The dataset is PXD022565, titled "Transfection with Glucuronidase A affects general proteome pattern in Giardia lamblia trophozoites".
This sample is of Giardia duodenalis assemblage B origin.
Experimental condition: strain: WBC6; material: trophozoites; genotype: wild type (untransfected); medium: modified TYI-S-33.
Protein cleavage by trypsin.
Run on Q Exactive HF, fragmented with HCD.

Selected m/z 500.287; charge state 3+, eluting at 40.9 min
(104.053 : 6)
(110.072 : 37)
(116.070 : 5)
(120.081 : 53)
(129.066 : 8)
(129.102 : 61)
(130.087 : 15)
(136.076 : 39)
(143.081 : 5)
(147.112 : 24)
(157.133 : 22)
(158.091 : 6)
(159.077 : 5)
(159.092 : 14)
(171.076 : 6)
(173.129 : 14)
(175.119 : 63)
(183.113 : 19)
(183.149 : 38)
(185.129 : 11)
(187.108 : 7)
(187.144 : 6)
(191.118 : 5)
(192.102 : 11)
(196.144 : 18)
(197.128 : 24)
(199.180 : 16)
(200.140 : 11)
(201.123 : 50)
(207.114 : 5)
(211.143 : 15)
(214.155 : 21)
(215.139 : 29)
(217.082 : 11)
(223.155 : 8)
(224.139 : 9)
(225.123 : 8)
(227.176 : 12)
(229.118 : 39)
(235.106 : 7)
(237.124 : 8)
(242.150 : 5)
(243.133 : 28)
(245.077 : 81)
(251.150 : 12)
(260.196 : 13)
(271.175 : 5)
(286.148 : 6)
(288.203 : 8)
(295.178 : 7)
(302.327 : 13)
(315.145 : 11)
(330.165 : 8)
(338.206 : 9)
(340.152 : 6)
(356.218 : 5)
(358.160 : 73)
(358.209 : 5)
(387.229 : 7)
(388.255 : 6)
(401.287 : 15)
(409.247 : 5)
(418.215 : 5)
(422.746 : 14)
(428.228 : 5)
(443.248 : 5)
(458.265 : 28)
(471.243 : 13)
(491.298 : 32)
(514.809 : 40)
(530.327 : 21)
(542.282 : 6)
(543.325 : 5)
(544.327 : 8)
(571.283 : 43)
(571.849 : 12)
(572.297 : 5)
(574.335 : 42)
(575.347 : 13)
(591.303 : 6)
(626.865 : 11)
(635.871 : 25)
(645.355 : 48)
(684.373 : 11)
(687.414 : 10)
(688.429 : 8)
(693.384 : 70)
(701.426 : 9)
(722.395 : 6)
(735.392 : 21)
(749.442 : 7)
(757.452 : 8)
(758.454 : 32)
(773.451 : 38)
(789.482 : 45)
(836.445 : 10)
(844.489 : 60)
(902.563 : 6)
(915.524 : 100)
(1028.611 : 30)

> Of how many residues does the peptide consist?
13 residues long.

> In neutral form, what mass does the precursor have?
The neutral mass is 1497.839 Da, from (m/z − 1.00728) × 3.

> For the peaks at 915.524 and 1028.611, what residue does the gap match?
Here the gap is 113.087, a match for leucine or isoleucine (L/I) with its residue mass of 113.084.

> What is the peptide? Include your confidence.
1) IDELLAAKDELLR (prob. 0.99)

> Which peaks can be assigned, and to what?
internal AA at 143.081, internal LA-CO at 157.133, y1-NH3 at 158.091, y1 at 175.119, internal LA at 185.129, internal LL-CO at 199.180, internal AK at 200.140, a2 at 201.123, internal EL-CO at 215.139, internal DE-CO at 217.082, internal EL-H2O at 225.123, internal LL at 227.176, b2 at 229.118, internal EL at 243.133, internal DE at 245.077, y2-NH3 at 271.175, y2 at 288.203, a3 at 330.165, internal ELL-H2O at 338.206, b3-H2O at 340.152, internal ELL at 356.218, b3 at 358.160, y6 2+ at 387.229, y3 at 401.287, y7 2+ at 422.746, a4 at 443.248, y8 2+ at 458.265, b4 at 471.243, y9 2+ at 514.809, y4 at 530.327, y11-H2O 2+ at 626.865, y11 2+ at 635.871, y5 at 645.355, y12-H2O 2+ at 684.373, y12 2+ at 693.384, y6 at 773.451, y7 at 844.489, y8 at 915.524, y9 at 1028.611

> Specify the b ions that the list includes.
b2, b3 and b4.

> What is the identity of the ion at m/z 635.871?
m/z 635.871 corresponds to y11 2+, i.e. the last 11 residues (ELLAAKDELLR), charge 2+.

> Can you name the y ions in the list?
y1, y2, y3, y4, y5, y6, y7, y8, y9, y11 and y12.

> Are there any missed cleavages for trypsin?
1, located after K8.